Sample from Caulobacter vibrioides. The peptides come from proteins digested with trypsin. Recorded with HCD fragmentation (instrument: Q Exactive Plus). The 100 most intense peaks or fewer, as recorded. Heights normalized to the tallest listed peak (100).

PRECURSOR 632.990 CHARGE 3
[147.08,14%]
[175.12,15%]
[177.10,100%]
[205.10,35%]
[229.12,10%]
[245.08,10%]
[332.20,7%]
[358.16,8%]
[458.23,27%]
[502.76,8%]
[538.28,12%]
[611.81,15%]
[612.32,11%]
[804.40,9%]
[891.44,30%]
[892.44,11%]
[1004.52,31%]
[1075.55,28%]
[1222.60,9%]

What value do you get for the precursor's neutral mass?
Using (m/z − 1.00728) × 3, the mass is 1895.948 Da.

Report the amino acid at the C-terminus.
Arginine (R).

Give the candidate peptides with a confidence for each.
GFEDLLFALSSMKPADR - confident, 99%

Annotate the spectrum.
a2+ = 177.10 | b2+ = 205.10 | y9+ = 1004.52 | y8+ = 891.44 | y10+ = 1075.55 | y4+ = 458.23 | y1+ = 175.12 | y11++ = 611.81 | y10++ = 538.28 | y8+ M+1 = 892.44 | int. ED = 245.08 | int. DL = 229.12 | y11+ = 1222.60 | y7+ = 804.40 | y9++ = 502.76 | int. EDL = 358.16 | int. LFA = 332.20

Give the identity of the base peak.
The peak at m/z 177.10 is assigned to a2+, which represents the first 2 residues (GF), charge 1+, minus CO.

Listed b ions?
b2.

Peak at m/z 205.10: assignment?
That's b2+ at m/z 205.10, in other words the first 2 residues (GF), charge 1+.

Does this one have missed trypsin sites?
None were missed.